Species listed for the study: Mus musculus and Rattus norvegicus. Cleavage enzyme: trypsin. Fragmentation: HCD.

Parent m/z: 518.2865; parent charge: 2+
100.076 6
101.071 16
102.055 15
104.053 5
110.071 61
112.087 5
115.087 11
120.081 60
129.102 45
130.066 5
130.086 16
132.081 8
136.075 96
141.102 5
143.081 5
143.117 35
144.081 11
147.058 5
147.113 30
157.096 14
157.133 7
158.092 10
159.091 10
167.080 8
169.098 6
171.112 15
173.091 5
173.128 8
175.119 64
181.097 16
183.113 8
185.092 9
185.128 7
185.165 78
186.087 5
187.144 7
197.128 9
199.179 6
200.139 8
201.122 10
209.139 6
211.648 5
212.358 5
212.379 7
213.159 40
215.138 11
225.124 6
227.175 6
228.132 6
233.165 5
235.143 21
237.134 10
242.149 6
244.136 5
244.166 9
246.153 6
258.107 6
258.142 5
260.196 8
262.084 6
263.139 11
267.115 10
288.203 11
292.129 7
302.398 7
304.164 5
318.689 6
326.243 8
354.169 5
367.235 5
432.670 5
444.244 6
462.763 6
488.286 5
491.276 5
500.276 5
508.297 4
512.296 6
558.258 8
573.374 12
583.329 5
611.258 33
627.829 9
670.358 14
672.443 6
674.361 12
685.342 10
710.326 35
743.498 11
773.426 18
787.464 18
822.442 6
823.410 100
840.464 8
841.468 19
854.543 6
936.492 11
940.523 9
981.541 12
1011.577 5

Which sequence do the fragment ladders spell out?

The neutral mass of the precursor (m/z 518.2865, 2+) is 1034.558 Da.

From the C-terminus, the y series, with water plus one proton (19.018) as its origin:
y1 175.119: +156.101 = R
y2 304.164: +129.045 = E
y4 611.258: +307.094 = a gap (could be C(+57.02) + F, in either order)
y5 710.326: +99.068 = V
y6 823.410: +113.084 = L/I
y7 936.492: +113.082 = L/I
Going from the last y ion to the whole peptide (MH+): 99.07 = V

b series, read from the N-terminus, beginning at a proton (1.007):
b2 213.159: +212.152 = a gap (could be L/I + V, in either order)
b3 326.243: +113.084 = L/I

That gives VLLV[307.094 Da]ER; these steps do not settle the rest. Any L could be I.

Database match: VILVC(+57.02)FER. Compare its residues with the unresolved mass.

- C(+57.02)F: calculated 307.099, observed 307.094
Peptide mass: 1034.558 Da (calculated).

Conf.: very high
Peak identities: 102.055 (E immonium); 112.087 (R-NH3 immonium); 120.081 (F immonium); 158.092 (y1-NH3); 175.119 (y1); 185.165 (a2); 213.159 (b2); 304.164 (y2); 326.243 (b3); 611.258 (y4); 710.326 (y5); 823.410 (y6); 936.492 (y7)